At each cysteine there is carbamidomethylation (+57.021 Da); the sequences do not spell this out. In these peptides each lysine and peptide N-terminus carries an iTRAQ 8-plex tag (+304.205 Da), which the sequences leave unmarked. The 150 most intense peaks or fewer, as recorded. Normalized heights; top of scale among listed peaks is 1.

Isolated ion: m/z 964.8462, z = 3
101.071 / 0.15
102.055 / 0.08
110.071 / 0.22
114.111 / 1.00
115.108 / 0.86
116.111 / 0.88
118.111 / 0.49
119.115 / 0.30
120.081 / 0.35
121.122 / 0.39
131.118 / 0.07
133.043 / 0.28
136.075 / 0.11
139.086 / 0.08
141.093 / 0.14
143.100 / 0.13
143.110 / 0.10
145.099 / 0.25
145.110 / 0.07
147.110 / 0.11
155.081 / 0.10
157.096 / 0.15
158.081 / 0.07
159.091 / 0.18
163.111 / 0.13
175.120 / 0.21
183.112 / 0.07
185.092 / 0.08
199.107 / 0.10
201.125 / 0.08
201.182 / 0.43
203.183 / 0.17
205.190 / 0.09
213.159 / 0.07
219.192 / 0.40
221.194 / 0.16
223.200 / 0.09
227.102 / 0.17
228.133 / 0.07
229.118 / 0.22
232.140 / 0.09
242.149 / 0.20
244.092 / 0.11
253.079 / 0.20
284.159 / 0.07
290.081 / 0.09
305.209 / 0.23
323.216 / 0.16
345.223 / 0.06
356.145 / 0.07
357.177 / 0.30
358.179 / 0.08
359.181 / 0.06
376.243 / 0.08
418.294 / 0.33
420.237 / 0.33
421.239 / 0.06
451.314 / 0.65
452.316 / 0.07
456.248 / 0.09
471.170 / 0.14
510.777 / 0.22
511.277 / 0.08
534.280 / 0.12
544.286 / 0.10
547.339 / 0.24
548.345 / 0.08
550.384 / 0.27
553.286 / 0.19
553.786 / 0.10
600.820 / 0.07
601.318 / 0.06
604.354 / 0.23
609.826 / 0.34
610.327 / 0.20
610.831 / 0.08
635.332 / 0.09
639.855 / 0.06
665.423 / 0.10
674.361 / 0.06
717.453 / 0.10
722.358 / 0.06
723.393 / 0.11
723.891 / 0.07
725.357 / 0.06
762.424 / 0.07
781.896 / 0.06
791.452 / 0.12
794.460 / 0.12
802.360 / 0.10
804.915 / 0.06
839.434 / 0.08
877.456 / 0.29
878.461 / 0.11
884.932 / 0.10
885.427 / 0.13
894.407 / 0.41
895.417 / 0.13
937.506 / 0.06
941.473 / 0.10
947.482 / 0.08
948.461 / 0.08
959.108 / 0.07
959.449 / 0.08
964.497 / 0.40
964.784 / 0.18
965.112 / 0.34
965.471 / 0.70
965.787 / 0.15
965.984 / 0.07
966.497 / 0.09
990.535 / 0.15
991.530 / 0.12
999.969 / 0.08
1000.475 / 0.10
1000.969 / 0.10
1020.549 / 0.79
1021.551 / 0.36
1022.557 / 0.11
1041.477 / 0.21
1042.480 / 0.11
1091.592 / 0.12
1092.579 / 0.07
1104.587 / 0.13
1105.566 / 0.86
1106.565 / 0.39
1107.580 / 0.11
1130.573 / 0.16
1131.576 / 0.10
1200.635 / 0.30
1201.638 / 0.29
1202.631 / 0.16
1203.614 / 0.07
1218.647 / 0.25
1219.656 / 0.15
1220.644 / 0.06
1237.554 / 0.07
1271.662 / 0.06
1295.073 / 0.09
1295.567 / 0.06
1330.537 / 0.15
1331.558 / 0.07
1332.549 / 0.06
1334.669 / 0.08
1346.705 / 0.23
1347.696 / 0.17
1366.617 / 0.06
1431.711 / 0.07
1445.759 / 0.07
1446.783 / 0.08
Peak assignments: Imm-Q at 101.071, Imm-E at 102.055, reporter at 114.111, reporter at 115.108, reporter at 116.111, reporter at 118.111, reporter at 119.115, reporter at 121.122, int(EGG) at 244.092, intact tag at 305.209, int(PEE) at 356.145, int(DLQ) at 357.177, int(DLQ) iso1 at 358.179, b1 at 418.294, y1 at 451.314, y1 iso1 at 452.316, int(PEED) at 471.170, y6++ at 510.777, y6++ iso1 at 511.277, b2 at 547.339, b2 iso1 at 548.345, y2 at 550.384, b3 at 604.354, b5 at 762.424, y4 at 794.460, b6 at 877.456, b6 iso1 at 878.461, b7 at 990.535, b7 iso1 at 991.530, y6 at 1020.549, y6 iso1 at 1021.551, y6 iso2 at 1022.557, y7 at 1091.592, b8 at 1105.566, b8 iso1 at 1106.565, b9-H2O at 1200.635, b9-H2O iso1 at 1201.638, b9-H2O iso2 at 1202.631, b9 at 1218.647, b9 iso1 at 1219.656, y9 at 1334.669, b10 at 1346.705, b11 at 1445.759
Leading candidate: LEGGTDLDLQVLDQAPEEDVK
Match probability: 99%
Competing matches: none found
Modified residues: only the fixed ones; Precursor mass error: -2.0 ppm; Share of listed intensity explained: 46%; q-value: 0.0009; Precursor neutral mass: 2891.517 Da

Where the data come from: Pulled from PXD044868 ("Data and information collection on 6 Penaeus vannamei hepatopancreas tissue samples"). Origin (species): Penaeus vannamei. Experimental condition: material: hepatopancreas; treatment: white spot syndrome virus infection; time: 12 h post infection. The digesting enzyme was trypsin. The experiment used Q Exactive HF as its mass spectrometer.